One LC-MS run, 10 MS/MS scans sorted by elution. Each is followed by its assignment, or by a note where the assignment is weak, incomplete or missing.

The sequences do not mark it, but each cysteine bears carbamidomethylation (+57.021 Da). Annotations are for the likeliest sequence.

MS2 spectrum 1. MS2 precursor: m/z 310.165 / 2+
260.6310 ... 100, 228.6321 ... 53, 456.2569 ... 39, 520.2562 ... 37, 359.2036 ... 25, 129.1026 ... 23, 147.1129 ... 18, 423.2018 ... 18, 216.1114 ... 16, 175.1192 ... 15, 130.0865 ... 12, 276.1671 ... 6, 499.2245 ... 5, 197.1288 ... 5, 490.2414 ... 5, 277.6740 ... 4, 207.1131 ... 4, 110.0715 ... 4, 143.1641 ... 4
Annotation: nothing assigned
First choice: no confident match

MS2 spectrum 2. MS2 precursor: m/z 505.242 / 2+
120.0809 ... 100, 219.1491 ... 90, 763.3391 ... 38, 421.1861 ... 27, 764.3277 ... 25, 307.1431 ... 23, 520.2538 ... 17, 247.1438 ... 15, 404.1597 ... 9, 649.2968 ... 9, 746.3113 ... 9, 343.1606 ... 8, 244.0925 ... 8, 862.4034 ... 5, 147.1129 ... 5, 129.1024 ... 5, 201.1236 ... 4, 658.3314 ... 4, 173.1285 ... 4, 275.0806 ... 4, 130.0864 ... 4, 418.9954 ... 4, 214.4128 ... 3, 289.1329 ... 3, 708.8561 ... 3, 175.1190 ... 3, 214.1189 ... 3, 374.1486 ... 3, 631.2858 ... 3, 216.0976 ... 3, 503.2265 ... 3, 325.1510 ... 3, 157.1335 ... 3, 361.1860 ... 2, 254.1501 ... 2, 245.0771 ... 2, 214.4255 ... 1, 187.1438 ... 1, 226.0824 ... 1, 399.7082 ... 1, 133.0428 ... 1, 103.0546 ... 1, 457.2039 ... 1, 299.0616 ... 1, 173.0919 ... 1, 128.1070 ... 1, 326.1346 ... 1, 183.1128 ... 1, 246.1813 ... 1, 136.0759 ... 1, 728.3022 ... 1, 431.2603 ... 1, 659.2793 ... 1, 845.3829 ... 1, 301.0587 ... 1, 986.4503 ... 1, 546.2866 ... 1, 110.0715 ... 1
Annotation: nothing assigned
First choice: unknown

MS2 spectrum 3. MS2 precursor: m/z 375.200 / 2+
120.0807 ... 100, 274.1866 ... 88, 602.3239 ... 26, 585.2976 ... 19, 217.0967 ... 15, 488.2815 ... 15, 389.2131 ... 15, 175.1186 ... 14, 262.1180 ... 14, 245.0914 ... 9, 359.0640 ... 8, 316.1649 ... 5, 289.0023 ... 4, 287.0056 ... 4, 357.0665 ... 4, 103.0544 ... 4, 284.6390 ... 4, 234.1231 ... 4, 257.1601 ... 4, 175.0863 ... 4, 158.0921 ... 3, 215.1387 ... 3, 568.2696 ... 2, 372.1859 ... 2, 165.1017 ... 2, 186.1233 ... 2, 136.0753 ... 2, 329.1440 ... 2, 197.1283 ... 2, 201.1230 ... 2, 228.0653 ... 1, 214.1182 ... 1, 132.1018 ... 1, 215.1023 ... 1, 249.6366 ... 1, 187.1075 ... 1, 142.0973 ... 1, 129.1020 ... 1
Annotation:
- y1 +R, 175.1186
- y2 +V, 274.1866
- y3 +D, 389.2131
- y4 +V, 488.2815
- y6 +GG, 602.3239
- b3 +FGG, 262.1180
- y1-NH3, 158.0921
- y2-NH3, 257.1601
- y3-NH3, 372.1859
- y6-NH3, 585.2976
- a3, 234.1231
- internal VD-CO, 187.1075
- internal GGV, 214.1182
- internal VD, 215.1023
- internal GGVD, 329.1440
- immonium F, 120.0807
First choice: FGGVDVR
ID confidence: fairly confident, 90%
Elemental formula: C33H52N10O10 | Monoisotopic mass: 748.3868 Da | Taxon: Stylophora pistillata

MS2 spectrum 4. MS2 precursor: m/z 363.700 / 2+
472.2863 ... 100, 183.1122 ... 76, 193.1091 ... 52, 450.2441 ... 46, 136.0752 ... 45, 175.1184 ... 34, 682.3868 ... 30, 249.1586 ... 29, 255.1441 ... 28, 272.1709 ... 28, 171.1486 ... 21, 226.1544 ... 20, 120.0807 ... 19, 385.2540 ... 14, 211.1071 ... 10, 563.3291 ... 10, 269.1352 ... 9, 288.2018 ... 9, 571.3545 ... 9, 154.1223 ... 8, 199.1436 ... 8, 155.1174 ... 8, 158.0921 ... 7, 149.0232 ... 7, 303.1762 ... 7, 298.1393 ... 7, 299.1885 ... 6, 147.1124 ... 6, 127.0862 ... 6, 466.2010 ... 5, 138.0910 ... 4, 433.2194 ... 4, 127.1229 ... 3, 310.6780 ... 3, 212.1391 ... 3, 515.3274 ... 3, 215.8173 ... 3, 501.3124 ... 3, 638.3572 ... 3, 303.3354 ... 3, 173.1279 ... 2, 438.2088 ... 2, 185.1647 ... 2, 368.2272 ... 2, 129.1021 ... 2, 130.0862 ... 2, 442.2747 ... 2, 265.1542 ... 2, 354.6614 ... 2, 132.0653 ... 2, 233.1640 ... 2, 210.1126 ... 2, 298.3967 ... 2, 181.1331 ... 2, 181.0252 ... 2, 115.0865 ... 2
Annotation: nothing assigned
First choice: no reliable match

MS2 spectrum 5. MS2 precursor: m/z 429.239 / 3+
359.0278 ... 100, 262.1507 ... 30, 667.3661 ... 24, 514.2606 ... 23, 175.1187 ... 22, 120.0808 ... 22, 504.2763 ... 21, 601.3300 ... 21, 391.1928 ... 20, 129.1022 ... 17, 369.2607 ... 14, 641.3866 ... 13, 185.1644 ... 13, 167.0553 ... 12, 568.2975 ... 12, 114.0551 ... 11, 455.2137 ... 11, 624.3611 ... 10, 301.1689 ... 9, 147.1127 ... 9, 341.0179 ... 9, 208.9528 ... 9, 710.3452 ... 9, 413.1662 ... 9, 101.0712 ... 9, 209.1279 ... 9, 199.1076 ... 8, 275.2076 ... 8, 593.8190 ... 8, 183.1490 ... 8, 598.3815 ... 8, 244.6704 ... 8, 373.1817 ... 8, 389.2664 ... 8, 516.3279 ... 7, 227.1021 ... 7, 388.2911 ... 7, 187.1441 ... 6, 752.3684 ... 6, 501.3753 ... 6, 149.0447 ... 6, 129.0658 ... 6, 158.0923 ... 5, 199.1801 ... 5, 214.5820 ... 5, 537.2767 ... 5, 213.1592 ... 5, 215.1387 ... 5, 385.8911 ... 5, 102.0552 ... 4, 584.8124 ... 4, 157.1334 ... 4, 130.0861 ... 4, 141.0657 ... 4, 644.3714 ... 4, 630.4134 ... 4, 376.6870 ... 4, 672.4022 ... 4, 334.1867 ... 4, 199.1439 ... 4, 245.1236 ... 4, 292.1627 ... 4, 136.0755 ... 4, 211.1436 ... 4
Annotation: nothing assigned
First choice: no confident match

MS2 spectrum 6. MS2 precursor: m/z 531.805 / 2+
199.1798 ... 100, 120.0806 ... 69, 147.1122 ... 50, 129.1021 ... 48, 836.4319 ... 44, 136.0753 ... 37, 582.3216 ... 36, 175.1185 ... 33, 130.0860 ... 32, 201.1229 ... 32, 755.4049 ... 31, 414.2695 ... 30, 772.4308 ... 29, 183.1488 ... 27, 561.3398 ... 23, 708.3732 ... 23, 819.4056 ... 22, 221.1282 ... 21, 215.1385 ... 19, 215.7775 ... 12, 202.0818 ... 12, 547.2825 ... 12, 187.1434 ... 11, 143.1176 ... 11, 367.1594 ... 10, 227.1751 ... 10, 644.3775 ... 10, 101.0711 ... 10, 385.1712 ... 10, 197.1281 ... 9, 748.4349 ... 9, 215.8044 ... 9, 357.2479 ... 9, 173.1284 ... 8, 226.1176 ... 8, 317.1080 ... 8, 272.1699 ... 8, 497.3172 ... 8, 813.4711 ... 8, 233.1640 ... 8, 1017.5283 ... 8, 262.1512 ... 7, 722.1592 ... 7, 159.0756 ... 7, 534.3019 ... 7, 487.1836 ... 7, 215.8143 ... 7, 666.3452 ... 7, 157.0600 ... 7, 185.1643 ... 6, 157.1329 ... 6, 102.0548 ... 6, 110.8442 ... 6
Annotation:
- y1 +K, 147.1122
- y3 +PI, 357.2479
- y4 +G, 414.2695
- y5 +F, 561.3398
- y6 +M(ox), 708.3732
- y7 +Q, 836.4319
- b2 +LL, 227.1751
- y1-H2O, 129.1021
- y1-NH3, 130.0860
- y6-CH4SO, 644.3775
- y7-CH4SO, 772.4308
- y7-NH3, 819.4056
- a2, 199.1798
- immonium Q, 101.0711
- immonium F, 120.0806
First choice: LLQM(ox)FGPIK
ID confidence: fairly confident, 95%
Elemental formula: C50H83N11O12S | Monoisotopic mass: 1061.5943 Da | Taxon: Stylophora pistillata

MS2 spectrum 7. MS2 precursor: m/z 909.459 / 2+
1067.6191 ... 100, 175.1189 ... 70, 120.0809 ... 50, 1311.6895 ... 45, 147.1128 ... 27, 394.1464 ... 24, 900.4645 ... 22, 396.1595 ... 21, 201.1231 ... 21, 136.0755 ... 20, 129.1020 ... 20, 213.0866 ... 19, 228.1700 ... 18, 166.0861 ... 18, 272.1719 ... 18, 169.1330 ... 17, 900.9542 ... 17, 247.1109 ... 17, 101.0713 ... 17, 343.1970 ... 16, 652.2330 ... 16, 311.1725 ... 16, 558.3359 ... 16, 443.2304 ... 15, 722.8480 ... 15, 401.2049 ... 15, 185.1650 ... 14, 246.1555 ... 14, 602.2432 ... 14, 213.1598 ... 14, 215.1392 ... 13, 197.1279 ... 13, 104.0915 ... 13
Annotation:
- y1 +R, 175.1189
- y2 +A, 246.1555
- y5 +QAI, 558.3359
- y10, 1067.6191
- y12 +DE, 1311.6895
- b2 +VM(ox), 247.1109
- b3 +M(ox), 394.1464
- b4-CH4SO, 443.2304
- precursor-NH3^2, 900.9542
- immonium Q, 101.0713
First choice: VM(ox)M(ox)IDEPAILDQAIAR
ID confidence: fairly confident, 85%
Elemental formula: C77H132N20O26S2 | Monoisotopic mass: 1816.9063 Da

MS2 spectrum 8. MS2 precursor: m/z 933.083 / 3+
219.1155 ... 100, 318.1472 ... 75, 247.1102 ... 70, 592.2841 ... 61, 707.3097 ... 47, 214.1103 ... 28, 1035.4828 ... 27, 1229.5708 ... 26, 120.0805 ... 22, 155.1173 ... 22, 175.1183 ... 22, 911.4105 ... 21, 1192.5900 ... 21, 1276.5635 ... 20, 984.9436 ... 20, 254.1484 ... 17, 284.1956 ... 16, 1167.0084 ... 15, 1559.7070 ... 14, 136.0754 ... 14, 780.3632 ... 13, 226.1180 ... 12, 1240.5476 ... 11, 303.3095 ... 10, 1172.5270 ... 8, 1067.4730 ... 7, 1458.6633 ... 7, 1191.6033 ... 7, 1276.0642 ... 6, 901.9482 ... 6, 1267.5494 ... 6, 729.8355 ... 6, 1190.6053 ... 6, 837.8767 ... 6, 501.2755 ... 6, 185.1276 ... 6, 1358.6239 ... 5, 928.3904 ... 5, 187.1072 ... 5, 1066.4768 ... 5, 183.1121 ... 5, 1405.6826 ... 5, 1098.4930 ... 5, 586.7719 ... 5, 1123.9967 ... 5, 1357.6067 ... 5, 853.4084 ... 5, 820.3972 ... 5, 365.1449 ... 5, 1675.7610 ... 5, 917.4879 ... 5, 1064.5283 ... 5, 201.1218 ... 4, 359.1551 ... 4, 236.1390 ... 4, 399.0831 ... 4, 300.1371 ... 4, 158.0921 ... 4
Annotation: nothing assigned
First choice: no reliable match

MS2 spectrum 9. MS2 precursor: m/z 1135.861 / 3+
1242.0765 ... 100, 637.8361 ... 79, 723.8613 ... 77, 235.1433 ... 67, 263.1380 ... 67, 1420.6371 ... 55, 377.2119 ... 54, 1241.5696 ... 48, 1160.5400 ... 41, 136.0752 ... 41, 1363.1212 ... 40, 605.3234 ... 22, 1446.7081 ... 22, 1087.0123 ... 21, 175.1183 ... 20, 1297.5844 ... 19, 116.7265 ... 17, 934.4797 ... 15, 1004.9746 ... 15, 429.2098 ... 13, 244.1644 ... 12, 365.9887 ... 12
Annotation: nothing assigned
First choice: no reliable match

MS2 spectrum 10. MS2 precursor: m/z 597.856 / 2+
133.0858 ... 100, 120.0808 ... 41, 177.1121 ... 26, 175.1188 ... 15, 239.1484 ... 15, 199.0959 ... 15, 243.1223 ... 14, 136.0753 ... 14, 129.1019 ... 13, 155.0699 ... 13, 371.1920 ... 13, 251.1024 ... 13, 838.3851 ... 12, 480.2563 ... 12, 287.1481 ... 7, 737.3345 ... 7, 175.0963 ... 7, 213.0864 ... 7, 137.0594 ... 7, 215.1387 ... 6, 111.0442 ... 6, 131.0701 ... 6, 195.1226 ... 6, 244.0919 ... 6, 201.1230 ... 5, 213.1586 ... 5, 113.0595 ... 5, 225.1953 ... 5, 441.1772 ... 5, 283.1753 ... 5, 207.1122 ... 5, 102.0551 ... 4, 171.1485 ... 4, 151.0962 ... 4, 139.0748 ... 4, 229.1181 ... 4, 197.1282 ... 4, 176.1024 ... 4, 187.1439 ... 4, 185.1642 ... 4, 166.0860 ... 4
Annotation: nothing assigned
First choice: no confident match

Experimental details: The proteins were cleaved with trypsin. Instrument of acquisition: Q Exactive HF.